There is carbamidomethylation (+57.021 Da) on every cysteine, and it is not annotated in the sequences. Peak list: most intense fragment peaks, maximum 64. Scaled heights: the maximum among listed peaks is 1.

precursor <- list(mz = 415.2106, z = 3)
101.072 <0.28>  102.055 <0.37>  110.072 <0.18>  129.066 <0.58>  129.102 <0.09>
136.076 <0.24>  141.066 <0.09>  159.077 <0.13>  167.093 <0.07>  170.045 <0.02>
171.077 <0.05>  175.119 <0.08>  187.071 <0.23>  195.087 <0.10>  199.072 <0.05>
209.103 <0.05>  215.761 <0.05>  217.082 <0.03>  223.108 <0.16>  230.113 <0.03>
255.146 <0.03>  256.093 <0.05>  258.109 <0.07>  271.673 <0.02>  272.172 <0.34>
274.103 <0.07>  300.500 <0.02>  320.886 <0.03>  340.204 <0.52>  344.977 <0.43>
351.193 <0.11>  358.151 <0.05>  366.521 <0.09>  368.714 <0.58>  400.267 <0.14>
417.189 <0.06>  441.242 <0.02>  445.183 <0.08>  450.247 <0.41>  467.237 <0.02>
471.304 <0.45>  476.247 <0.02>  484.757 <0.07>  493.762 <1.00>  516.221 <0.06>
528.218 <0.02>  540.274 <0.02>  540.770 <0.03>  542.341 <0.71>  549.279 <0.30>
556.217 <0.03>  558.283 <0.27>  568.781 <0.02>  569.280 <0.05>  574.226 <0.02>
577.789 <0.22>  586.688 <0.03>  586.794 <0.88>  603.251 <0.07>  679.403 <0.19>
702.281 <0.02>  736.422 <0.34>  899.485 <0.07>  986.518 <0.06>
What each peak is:
- 101.07: a2
- 102.06: imm. E
- 110.07: imm. H
- 129.07: b2
- 136.08: imm. Y
- 159.08: GE-CO internal
- 167.09: GH-CO internal
- 175.12: y1
- 187.07: GE internal
- 195.09: GH internal
- 199.07: ES-H2O internal
- 209.10: HA internal
- 217.08: ES internal
- 230.11: a3
- 255.15: y2-NH3
- 256.09: GES-H2O internal
- 258.11: b3
- 271.67: y5++
- 272.17: y2
- 274.10: GES internal
- 340.20: y6++
- 358.15: YGH internal
- 368.71: y7++
- 400.27: y3
- 445.18: SYGH internal
- 450.25: y8++
- 471.30: y4
- 484.76: y9-H2O++
- 493.76: y9++
- 542.34: y5
- 549.28: y10-H2O++
- 558.28: y10++
- 577.79: y11-H2O++
- 586.79: y11++
- 679.40: y6
- 702.28: b7
- 736.42: y7
- 899.49: y8
- 986.52: y9
Peptide candidates:
#1 AGESYGHAAKPR (very strong)
Formula: C53H82N18O17 | Calculated mass: 1242.6105 Da | Precursor mass error: -0.5 ppm | Matched intensity: 85% | Organism: Frankia alni | Order not fixed by the main ion series: none

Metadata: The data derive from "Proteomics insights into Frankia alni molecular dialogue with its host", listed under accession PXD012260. In terms of species, the sample is from Frankia alni ACN14a. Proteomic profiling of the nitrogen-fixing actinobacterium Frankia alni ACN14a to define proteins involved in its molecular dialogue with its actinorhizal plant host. Recorded for this sample: strain: ACN14a. Protease: trypsin. The instrument used was Q Exactive.